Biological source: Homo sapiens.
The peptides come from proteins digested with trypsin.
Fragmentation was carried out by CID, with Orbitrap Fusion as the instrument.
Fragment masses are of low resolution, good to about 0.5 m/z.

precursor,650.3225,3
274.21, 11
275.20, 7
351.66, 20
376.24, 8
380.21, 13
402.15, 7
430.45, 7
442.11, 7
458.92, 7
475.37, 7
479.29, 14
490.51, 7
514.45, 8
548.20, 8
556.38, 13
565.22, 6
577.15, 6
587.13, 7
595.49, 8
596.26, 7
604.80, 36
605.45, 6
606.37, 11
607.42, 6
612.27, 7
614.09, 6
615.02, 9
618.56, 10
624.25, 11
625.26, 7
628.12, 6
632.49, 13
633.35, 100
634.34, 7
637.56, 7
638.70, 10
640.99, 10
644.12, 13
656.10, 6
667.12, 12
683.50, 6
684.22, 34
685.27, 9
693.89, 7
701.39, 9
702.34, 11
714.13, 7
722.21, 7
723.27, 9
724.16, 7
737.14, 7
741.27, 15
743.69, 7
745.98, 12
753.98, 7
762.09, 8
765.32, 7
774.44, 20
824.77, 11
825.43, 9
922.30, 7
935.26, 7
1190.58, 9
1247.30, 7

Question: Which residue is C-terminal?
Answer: K, lysine.

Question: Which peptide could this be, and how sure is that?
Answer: NGETGPQGPPGPTGPGGDK(+229.16)
Reliability: high

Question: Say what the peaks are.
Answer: [(351.66, "y5^2"), (376.24, "y1"), (380.21, "y6^2"), (402.15, "b4"), (442.11, "b5-17"), (479.29, "y8^2"), (548.20, "y3"), (556.38, "y10^2"), (604.80, "y11^2"), (624.25, "b14^2 or y12-18^2"), (633.35, "y12^2"), (684.22, "b7"), (685.27, "b7 isotope"), (701.39, "b16^2"), (702.34, "y5"), (723.27, "b8-18"), (741.27, "b8"), (745.98, "y14^2"), (765.32, "y15-18^2"), (774.44, "y15^2"), (824.77, "y16^2"), (935.26, "b10"), (1190.58, "b13 or y11-18")]

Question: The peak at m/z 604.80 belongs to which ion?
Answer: The signal at m/z 604.80 corresponds to y11^2, namely the last 11 residues (PPGPTGPGGDK), charge 2+.

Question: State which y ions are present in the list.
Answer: y1, y3, y5, y6, y8, y10, y11, y12, y14, y15 and y16.